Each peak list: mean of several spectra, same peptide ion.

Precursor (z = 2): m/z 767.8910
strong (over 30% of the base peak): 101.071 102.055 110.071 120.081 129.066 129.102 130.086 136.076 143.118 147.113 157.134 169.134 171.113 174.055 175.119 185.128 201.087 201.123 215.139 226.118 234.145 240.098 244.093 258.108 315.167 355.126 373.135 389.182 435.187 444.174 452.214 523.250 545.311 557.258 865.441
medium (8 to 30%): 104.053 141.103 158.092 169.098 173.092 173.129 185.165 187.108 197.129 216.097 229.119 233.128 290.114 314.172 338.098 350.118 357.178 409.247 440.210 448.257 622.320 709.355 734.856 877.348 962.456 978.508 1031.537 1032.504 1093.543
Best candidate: LAEQDIVGSVAW(diox)SK
Match confidence: confident
Modified residues: dioxidation on W12
Molecular formula: C67H107N17O24
Monoisotopic mass: 1533.7675 Da
Matched intensity: 45%
Bonds covered: 11 of 13
Protein: Argininosuccinate lyase (argH, P11447)
Species: Escherichia coli
Peak annotations: 147.113 (y1) | 234.145 (y2) | 452.214 (y3) | 523.250 (y4) | 622.320 (y5) | 709.355 (y6) | 865.441 (y8) | 1093.543 (y10) | 185.128 (b2) | 314.172 (b3) | 557.258 (b5) | 129.102 (y1-H2O) | 130.086 (y1-NH3) | 435.187 (y3-NH3) | 157.134 (a2) | 315.167 (internal GSVA) | 355.126 (internal EQD-H2O) | 357.178 (internal QDI) | 373.135 (internal EQD) | 389.182 (internal VAW(diox)) | 444.174 (internal AEQD) | 101.071 (imm Q) | 102.055 (imm E)

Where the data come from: Species: Escherichia coli. MS/MS fragmentation: HCD.